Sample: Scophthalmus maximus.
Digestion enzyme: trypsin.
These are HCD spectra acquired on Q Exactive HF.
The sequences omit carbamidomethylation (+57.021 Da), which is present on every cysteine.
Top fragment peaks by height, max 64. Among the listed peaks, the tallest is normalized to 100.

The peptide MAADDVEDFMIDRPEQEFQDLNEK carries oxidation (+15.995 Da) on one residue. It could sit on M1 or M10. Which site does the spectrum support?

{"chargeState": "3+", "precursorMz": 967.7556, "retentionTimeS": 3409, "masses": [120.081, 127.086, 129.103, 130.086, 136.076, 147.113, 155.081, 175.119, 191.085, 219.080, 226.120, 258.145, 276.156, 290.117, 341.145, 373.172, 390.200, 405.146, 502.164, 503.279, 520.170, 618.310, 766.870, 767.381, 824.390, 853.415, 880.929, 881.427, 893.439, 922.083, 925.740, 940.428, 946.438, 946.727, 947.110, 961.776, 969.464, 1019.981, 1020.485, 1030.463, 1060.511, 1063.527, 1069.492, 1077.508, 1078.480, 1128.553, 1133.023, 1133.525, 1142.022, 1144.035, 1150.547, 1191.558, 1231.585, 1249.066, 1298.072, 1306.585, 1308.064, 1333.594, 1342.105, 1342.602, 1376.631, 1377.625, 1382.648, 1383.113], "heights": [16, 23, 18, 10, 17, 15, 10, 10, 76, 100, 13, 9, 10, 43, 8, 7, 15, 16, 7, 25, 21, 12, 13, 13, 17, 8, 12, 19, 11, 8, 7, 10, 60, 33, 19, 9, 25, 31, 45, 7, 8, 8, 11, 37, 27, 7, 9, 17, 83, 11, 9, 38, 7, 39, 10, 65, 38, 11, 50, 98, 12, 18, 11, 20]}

The site of modification is M1; the peptide is M(ox)AADDVEDFMIDRPEQEFQDLNEK. M1, not M10, is consistent with b_2 at 219.080, y_18^2 at 1142.022 and y_21^2 at 1306.585.

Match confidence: 99%
Fragment matches: y_1 (147.113), y_2 (276.156), y_3 (390.200), y_4 (503.279), y_5 (618.310), y_7 (893.439), y_9 (1150.547), y_11 (1376.631), y_12^2 (766.870), y_13^2 (824.390), y_14^2 (880.929), y_15^2 (946.438), y_16^2 (1019.981), y_17^2 (1077.508), y_18^2 (1142.022), y_19^2 (1191.558), y_20^2 (1249.066), y_21^2 (1306.585), y_22^2 (1342.105), y_23^2 (1377.625), b_2 (219.080), b_3 (290.117), b_4 (405.146), b_5 (520.170), y_1-H2O (129.103), y_1-NH3 (130.086), y_2-H2O (258.145), y_3-NH3 (373.172), y_9-NH3 (1133.525), y_18-H2O^2 (1133.023), y_21-NH3^2 (1298.072), y_22-NH3^2 (1333.594), b_2-CH4SO (155.081), b_3-CH4SO (226.120), b_4-CH4SO (341.145), b_5-H2O (502.164), a_2 (191.085), imm F (120.081), y_14^2 iso1 (881.427), y_16^2 iso1 (1020.485), y_22^2 iso1 (1342.602)